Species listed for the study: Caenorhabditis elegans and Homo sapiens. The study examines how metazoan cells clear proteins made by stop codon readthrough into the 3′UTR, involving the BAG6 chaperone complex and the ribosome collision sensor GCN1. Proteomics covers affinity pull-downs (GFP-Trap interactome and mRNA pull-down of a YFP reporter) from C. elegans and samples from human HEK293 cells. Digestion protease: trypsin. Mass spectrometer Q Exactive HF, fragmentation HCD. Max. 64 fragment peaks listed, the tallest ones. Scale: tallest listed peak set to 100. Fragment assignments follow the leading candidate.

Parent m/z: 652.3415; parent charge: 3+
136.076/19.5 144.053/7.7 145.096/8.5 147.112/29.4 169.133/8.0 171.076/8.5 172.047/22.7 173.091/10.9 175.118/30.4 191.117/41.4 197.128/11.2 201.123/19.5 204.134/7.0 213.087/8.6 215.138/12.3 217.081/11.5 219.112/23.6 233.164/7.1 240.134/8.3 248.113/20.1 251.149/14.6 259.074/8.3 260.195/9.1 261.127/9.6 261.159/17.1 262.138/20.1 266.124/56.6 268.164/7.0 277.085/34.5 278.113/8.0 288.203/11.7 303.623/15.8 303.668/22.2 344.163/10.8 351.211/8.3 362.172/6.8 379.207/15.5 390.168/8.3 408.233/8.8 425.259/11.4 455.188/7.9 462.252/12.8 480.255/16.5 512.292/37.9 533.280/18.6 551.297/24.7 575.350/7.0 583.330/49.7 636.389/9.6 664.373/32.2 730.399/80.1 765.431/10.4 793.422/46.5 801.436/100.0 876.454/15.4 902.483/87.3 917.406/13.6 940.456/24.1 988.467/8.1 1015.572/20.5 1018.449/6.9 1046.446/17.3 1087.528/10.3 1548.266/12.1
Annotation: {"y_1 +R": 175.118, "y_2 +I": 288.203, "y_3 +H": 425.259, "y_4 +S": 512.292, "y_5 +A": 583.330, "y_6 +F": 730.399, "y_7 +A": 801.436, "y_8 +T": 902.483, "y_9 +L": 1015.572, "b_3 +GAH": 266.124, "b_4 +L": 379.207, "b_5 +T": 480.255, "b_6 +A": 551.297, "b_7 +L": 664.373, "b_8 +E": 793.422, "b_9 +M[Oxidation]": 940.456, "y_3-NH3": 408.233, "b_3-H2O": 248.113, "b_6-H2O": 533.280, "b_9-CH4SO": 876.454, "a_4": 351.211, "internal TA-CO": 145.096, "internal TA": 173.091, "internal AF-CO": 191.117, "internal LT-H2O": 197.128, "internal LT": 215.138, "internal AF": 219.112, "internal HL": 251.149, "internal EM[Oxidation]-H2O": 259.074, "internal M[Oxidation]L": 261.127, "internal EM[Oxidation]": 277.085, "internal M[Oxidation]LT-H2O": 344.163, "internal M[Oxidation]LT": 362.172, "internal LEM[Oxidation]": 390.168}
Likeliest peptide: GAHLTALEM[Oxidation]LTAFASHIR
Est. probability: 0.99
Molecular formula: C86H139N25O25S
Calculated mass: 1954.0095 Da
Mass error: -3.5 ppm
Matched intensity: 71%
Bonds covered: 15 of 17
Organism: Homo sapiens
Observed mass: 1954.003 Da